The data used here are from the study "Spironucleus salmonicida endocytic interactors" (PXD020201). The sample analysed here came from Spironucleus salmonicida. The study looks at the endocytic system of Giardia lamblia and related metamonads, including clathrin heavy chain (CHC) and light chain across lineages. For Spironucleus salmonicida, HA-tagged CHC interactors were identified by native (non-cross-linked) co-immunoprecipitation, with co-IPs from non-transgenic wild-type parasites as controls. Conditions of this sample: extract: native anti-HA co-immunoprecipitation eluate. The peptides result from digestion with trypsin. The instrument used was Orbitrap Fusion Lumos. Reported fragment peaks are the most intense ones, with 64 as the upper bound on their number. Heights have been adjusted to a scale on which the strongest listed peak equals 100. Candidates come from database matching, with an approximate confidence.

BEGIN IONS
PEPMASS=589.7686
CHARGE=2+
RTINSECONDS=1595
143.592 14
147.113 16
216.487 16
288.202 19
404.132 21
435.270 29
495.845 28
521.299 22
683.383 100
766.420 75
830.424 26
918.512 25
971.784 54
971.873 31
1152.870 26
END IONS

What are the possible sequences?
* NSM(+15.99)M(+15.99)TFFLR (confidence 0.99)

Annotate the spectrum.
288.202 (y2); 435.270 (y3); 683.383 (y5); 766.420 (y6-64); 830.424 (y6)

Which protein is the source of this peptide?
Kinesin-like protein (SS50377_10607, V6LZE4), residues 300 to 308.

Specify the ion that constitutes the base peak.
m/z 683.383 is y5: the last 5 residues (TFFLR), charge 1+.

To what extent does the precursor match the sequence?
The theoretical m/z is 589.7703, which gives an error of -2.8 ppm.

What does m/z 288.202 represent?
Peak at m/z 288.202, assigned y2: the last 2 residues (LR), charge 1+.